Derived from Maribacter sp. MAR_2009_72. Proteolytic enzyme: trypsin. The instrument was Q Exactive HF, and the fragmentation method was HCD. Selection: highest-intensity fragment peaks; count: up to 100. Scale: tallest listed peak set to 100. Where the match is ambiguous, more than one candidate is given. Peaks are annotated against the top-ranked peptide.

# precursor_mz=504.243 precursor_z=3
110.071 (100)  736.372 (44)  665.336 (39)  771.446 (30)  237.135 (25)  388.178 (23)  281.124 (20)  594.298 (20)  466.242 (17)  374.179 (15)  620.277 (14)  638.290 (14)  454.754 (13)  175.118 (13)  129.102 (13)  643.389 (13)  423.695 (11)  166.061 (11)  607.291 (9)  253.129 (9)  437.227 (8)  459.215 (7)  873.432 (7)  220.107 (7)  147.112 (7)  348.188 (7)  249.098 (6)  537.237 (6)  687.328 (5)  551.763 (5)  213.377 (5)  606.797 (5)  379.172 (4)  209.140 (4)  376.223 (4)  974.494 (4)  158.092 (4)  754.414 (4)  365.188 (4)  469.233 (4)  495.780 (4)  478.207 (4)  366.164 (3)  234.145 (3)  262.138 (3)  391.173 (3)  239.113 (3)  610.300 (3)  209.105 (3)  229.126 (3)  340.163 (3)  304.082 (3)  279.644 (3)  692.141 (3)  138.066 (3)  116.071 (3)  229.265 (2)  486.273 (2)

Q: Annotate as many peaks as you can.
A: y1 +R 175.118; y4 +GYA 466.242; y5 +Q 594.298; y6 +A 665.336; y7 +A 736.372; y8 +H 873.432; y8 2+ 437.227; y9 +T 974.494; y13 2+ 687.328; b2 +HE[Methyl] 281.124; b5 +QGA 537.237; b6 +T 638.290; b7 2+ +H 388.178; b8 2+ +A 423.695; b9 2+ +A 459.215; b11 2+ +QG 551.763; y1-NH3 158.092; y2-NH3 229.126; y12-H2O 2+ 606.797; y12-NH3 2+ 607.291; b3-H2O 391.173; b6-H2O 620.277; b7-H2O 2+ 379.172; a2 253.129; internal-HA 209.105; internal-TH 239.113; Imm-H 110.071

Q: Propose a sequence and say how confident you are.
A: HE[Methyl]QGATHAAQGYAR
Confidence in the match: good

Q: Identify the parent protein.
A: Acetolactate synthase (SAMN05192540_2741, A0A1H4R287, Maribacter dokdonensis), residues 66 to 79; the same sequence is also encoded elsewhere (other genes: 2).

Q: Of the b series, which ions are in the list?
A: b2, b5, b6, b7, b8, b9 and b11.